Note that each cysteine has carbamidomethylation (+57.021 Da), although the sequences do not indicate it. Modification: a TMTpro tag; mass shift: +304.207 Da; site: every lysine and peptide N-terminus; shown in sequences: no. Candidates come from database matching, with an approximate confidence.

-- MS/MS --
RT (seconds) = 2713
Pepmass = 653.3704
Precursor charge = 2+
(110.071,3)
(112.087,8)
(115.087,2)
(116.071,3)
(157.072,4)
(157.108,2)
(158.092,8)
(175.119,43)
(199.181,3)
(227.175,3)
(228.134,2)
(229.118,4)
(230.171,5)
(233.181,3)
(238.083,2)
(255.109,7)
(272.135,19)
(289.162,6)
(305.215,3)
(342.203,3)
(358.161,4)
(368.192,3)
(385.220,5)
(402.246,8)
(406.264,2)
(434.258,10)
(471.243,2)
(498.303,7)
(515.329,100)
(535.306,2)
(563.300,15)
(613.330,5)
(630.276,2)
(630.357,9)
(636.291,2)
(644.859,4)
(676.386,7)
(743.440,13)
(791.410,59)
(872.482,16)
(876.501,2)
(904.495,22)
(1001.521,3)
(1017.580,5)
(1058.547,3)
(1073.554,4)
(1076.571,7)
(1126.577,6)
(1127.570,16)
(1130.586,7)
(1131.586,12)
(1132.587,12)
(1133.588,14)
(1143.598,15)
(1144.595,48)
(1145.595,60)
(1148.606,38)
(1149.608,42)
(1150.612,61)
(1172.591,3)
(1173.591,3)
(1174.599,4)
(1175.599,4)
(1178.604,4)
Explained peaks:
ion	m/z
y1 +R	175.119
y2 +N	289.162
y3 +L	402.246
y4 +L	515.329
y5 +D	630.357
y6 +I	743.440
y7 +E	872.482
b1 +E	434.258
b2 +E	563.300
b3 +I	676.386
b4 +D	791.410
b5 +L	904.495
b6 +L	1017.580
y1-H2O	157.108
y1-NH3	158.092
y2-NH3	272.135
y3-NH3	385.220
y4-NH3	498.303
y5-NH3	613.330
a1	406.264
a2	535.306
a5	876.501
precursor-NH3²⁺	644.859
internal LL-CO	199.181
internal LL	227.175
internal LN	228.134
internal ID	229.118
internal IDL	342.203
internal EID	358.161
internal EIDL	471.243
immonium R-NH3	112.087
tag ion	305.215
Best hit: EEIDLLNR (firm)
Chemical formula: C50[13C]7H97N13[15N]2O19 | Mass error: +0.1 ppm | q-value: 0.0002 | Source protein: PRKC apoptosis WT1 regulator protein (PAWR, Q96IZ0) | Precursor neutral mass: 1304.726 Da | Stretches of unproven order: none

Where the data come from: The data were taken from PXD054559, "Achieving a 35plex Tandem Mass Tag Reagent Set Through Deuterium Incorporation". The biological source of the sample is Homo sapiens. Recorded for this sample: material: cells. Proteins were cut into peptides with trypsin. MS/MS fragmentation: HCD.